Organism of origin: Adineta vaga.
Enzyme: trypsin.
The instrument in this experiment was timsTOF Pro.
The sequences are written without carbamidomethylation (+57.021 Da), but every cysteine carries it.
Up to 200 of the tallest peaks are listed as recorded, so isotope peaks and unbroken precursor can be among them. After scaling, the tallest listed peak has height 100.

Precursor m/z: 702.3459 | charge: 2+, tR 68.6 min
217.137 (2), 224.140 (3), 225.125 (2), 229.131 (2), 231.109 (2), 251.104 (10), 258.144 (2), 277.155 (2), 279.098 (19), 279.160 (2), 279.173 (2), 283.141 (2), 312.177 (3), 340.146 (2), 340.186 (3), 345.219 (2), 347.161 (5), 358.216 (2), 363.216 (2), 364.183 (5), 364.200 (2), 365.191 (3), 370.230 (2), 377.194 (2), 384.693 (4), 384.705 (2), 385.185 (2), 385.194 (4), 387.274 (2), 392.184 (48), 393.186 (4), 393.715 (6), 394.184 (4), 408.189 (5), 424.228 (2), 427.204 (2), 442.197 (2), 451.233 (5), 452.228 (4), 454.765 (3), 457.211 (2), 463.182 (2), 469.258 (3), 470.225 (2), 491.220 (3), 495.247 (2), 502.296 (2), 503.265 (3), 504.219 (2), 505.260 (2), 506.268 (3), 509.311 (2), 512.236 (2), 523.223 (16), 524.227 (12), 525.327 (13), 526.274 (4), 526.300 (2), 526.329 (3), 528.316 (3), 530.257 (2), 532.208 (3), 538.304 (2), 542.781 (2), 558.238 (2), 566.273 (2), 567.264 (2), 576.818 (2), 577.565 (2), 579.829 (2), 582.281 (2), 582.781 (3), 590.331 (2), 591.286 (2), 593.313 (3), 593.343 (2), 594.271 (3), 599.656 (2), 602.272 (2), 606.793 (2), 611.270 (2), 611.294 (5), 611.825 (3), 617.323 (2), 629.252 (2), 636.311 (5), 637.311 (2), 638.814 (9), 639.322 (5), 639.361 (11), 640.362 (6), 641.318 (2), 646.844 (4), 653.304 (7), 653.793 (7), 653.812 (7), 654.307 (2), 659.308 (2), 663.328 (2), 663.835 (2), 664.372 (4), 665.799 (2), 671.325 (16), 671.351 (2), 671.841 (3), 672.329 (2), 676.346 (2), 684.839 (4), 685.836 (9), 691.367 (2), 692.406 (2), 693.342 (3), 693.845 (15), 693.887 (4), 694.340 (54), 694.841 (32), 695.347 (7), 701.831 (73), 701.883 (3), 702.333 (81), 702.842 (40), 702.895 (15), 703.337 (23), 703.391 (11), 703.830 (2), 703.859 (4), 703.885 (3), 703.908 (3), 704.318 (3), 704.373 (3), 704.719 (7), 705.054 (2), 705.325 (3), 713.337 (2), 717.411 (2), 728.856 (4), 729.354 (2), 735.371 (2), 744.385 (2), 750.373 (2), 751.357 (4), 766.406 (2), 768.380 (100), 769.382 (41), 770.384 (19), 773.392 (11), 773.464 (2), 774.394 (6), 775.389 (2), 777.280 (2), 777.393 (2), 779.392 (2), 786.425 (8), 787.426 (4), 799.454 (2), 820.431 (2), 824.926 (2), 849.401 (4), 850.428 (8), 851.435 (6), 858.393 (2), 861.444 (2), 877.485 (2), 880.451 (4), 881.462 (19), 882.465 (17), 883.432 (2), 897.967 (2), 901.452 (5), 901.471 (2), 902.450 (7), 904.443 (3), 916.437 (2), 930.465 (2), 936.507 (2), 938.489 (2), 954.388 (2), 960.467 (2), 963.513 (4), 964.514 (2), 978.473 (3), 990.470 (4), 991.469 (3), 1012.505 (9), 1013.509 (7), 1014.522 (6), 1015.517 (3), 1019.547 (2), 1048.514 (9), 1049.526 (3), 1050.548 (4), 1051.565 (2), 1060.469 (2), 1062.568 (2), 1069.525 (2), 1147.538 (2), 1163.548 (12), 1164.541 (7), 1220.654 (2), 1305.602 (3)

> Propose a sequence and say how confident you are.
DYLMIPPFDHR
Confidence: firm, 99%

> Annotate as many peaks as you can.
312.177 y2, 427.204 y3, 671.325 y5, 768.380 y6, 384.693 y6^2+, 881.462 y7, 1012.505 y8, 279.098 b2, 392.184 b3, 523.223 b4, 636.311 b5, 750.373 y6-H2O, 751.357 y6-NH3, 251.104 a2, 364.183 a3, 693.342 prec-H2O^2+, 277.155 int. YL, 358.216 int. LMI, 457.211 int. PPFD, 594.271 int. PPFDH, 385.194 y6^2+ isotope, 393.186 b3 isotope, 524.227 b4 isotope, 637.311 b5 isotope, 672.329 y5 isotope, 769.382 y6 isotope, 770.384 y6 2nd isotope, 882.465 y7 isotope, 1013.509 y8 isotope

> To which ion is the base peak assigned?
The signal at m/z 768.380 is annotated y6: the last 6 residues (PPFDHR), charge 1+.

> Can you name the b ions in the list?
b2, b3, b4 and b5.

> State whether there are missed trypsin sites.
No site was missed.